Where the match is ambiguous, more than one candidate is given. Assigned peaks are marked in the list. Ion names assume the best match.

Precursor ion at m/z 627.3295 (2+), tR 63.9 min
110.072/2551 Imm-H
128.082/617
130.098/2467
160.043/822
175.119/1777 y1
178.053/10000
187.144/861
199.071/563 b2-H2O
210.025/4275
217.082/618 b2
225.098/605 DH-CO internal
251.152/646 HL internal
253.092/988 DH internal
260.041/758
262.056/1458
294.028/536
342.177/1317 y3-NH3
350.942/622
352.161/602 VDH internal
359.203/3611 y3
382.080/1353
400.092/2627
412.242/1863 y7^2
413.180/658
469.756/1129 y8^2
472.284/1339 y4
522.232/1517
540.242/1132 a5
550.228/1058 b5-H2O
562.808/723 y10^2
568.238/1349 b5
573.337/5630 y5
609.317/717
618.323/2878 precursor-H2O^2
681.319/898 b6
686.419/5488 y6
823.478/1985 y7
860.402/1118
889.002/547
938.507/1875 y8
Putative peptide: ESVDHLTIPSR (0.99)
PTMs: none
Chemical formula: C53H88N16O19
Theoretical neutral mass: 1252.6412 Da
Cleavages seen: 9 of 10
Source protein: Isoleucine--tRNA ligase, cytoplasmic (IARS1, P41252)
Position in protein: 501-511
Protein's organism: Homo sapiens
Neutral mass: 1252.644 Da

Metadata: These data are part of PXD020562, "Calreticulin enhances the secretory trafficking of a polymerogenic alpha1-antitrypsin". Organism: Homo sapiens. Sample details: strain: Huh7.5; material: hepatoma cells; treatment: transfected with eYFP-ATZ; extract: GFP-Trap pull-down of eYFP-ATZ. The sample was digested using trypsin. The peptide ions were fragmented by HCD.